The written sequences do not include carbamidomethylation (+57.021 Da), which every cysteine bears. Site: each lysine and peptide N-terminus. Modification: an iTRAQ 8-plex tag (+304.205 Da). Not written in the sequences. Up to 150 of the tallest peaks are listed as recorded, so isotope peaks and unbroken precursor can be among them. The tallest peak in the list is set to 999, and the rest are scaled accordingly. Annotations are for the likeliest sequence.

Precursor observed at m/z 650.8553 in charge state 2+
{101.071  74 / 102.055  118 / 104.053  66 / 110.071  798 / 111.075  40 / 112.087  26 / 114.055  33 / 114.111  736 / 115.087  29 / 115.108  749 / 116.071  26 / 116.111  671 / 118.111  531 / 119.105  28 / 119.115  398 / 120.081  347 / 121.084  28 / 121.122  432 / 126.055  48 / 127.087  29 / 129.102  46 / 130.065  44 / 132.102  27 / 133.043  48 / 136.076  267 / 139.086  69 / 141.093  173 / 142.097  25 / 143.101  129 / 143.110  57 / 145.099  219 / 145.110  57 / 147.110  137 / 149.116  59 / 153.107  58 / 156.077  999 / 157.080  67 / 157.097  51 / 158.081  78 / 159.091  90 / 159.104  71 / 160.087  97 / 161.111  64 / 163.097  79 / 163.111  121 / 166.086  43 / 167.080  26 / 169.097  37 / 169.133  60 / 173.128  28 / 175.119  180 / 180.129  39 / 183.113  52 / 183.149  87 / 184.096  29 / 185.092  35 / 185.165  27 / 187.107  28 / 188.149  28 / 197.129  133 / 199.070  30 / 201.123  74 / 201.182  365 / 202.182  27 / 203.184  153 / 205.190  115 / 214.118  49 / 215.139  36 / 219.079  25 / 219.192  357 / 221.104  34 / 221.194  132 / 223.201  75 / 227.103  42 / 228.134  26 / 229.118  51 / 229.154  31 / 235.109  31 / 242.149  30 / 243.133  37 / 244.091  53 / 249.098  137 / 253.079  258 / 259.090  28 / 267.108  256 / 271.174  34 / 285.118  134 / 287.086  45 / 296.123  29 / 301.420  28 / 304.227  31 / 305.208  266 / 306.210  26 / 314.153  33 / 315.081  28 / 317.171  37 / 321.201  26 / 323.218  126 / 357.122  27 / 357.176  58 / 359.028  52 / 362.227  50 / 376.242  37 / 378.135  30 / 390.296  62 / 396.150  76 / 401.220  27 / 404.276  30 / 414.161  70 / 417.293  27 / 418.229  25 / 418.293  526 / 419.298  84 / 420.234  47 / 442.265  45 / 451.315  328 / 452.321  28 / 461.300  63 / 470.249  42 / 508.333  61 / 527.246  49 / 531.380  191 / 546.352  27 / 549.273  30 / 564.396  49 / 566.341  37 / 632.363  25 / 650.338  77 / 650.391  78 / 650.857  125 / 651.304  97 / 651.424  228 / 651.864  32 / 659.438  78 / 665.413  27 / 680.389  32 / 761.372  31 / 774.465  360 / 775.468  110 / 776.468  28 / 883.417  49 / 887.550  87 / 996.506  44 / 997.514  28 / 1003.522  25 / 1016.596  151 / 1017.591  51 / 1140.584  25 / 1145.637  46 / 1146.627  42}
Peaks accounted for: 156.08 (y1 +H), 285.12 (y2 +E), 414.16 (y3 +E), 527.25 (y4 +I), 883.42 (y7 +LQD), 418.29 (b1 +I), 531.38 (b2 +L), 659.44 (b3 +Q), 774.47 (b4 +D), 887.55 (b5 +I), 1016.60 (b6 +E), 1145.64 (b7 +E), 267.11 (y2-H2O), 396.15 (y3-H2O), 650.86 (p++), 357.18 (int. LQD), 101.07 (Q immonium), 102.06 (E immonium), 110.07 (H immonium), 114.11 (reporter ion), 115.11 (reporter ion), 116.11 (reporter ion), 118.11 (reporter ion), 119.11 (reporter ion), 119.12 (reporter ion), 121.12 (reporter ion), 111.08 (H immonium isotope), 157.08 (y1 isotope), 419.30 (b1 isotope), 775.47 (b4 isotope), 776.47 (b4 2nd isotope), 1017.59 (b6 isotope)
First choice: ILQDIEEH - very strong, 99%
Mass error: -1.3 ppm
Matched intensity: 49%
Bonds covered: 7 of 7
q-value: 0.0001
Measured neutral mass: 1299.696 Da
Specificity: one end was not made by the enzyme
Residues the ladder does not order: none

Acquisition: Origin (species): Penaeus vannamei. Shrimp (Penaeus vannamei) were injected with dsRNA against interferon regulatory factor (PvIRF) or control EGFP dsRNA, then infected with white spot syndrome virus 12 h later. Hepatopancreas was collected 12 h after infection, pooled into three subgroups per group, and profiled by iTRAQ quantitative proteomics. The digesting enzyme was trypsin. Instrument of acquisition: Q Exactive HF.